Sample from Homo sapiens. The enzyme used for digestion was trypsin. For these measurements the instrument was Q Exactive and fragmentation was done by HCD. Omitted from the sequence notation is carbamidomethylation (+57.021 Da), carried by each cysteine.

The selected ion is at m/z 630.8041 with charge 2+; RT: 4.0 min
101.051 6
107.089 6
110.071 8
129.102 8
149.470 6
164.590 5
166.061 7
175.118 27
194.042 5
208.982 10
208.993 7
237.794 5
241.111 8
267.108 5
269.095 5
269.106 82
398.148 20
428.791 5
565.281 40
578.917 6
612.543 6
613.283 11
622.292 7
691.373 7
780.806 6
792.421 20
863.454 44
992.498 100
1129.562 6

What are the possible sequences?
MHEATSAETKR
Assignment confidence: 99%

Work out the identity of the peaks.
| m/z | ion |
|---|---|
| 175.118 | y1 |
| 691.373 | y6 |
| 792.421 | y7 |
| 863.454 | y8 |
| 992.498 | y9 |
| 1129.562 | y10 |
| 565.281 | y10++ |
| 269.106 | b2 |
| 398.148 | b3 |
| 241.111 | a2 |
| 622.292 | parent-NH3++ |
| 267.108 | internal HE |
| 110.071 | imm. H |

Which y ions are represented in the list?
y1, y6, y7, y8, y9 and y10.

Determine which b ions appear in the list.
b2 and b3.

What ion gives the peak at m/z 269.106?
The peak at m/z 269.106 is assigned to b2, which represents the first 2 residues (MH), charge 1+.

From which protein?
Ubiquitin carboxyl-terminal hydrolase 28 (USP28, Q96RU2), residues 126 to 136.